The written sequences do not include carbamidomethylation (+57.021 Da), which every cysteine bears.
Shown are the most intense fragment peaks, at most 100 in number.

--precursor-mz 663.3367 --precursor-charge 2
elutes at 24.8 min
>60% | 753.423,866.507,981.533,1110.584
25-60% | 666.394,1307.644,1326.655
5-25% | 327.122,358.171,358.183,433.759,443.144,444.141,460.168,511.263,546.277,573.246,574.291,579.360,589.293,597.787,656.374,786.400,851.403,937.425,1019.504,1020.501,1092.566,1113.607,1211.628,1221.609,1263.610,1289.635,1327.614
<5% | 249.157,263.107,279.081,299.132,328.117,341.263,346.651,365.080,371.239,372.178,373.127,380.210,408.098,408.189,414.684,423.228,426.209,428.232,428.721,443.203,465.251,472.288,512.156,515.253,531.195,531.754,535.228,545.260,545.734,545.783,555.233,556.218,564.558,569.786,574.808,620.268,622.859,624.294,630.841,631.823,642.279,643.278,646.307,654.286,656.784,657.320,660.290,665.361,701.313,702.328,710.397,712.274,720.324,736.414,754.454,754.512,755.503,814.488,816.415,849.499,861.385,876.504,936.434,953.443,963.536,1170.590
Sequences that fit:
1. NTEDLSSYLKR - secure, 99%
PTMs: none; Elemental formula: C56H92N16O21; Theoretical neutral mass: 1324.6623 Da; Share of listed intensity explained: 52%; Cleavages seen: 7 of 10; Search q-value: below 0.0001; Protein's organism: Escherichia coli; Observed mass: 1324.659 Da
Ions assigned: 328.117 = b3-NH3, 433.759 = y7++, 443.144 = b4-NH3, 460.168 = b4, 545.260 = a5, 555.233 = b5-H2O, 556.218 = b5-NH3, 573.246 = b5, 579.360 = y4, 642.279 = b6-H2O, 660.290 = b6, 666.394 = y5, 753.423 = y6, 849.499 = y7-NH3, 866.507 = y7, 963.536 = y8-H2O, 981.533 = y8, 1092.566 = y9-H2O, 1110.584 = y9, 1211.628 = y10

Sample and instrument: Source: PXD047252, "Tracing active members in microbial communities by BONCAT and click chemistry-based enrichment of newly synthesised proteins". The study's record names Saccharomyces cerevisiae and Escherichia coli str. K-12 substr. W3110. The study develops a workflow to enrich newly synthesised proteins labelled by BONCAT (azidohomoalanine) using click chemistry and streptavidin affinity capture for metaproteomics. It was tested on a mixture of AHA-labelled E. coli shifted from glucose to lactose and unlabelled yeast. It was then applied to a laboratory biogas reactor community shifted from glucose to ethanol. Sample details: extract: newly synthesised protein eluate (amino acid-blocked streptavidin beads). Digestion protease: trypsin. The data come from Bruker Daltonics timsTOF series.